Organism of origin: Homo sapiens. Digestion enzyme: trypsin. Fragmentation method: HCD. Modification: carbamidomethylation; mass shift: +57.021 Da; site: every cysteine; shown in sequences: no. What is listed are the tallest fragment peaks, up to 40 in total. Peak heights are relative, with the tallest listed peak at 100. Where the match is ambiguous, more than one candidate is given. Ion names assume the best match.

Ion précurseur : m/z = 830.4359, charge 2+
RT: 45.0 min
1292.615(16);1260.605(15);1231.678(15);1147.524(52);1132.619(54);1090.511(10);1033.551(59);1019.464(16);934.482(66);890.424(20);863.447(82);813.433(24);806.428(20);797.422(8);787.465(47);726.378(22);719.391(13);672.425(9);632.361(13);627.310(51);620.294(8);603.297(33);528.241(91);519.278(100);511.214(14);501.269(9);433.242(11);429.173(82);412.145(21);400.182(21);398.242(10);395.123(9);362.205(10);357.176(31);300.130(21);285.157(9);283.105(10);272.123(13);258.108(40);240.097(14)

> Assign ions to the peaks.
240.097 is internal QE-H2O, 258.108 is internal QE, 283.105 is b2-NH3, 300.130 is b2, 357.176 is internal QEV, 412.145 is b3-NH3, 429.173 is b3, 501.269 is y5-H2O, 511.214 is b4-NH3, 519.278 is y5, 528.241 is b4, 627.310 is b5, 632.361 is y6, 719.391 is y7, 726.378 is b6, 797.422 is b7, 806.428 is y8, 863.447 is y9, 934.482 is y10, 1033.551 is y11, 1132.619 is y12, 1231.678 is y13

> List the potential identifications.
[+43.0058]-QQEVVVAGSSLPTSSK
Assignment confidence: 99%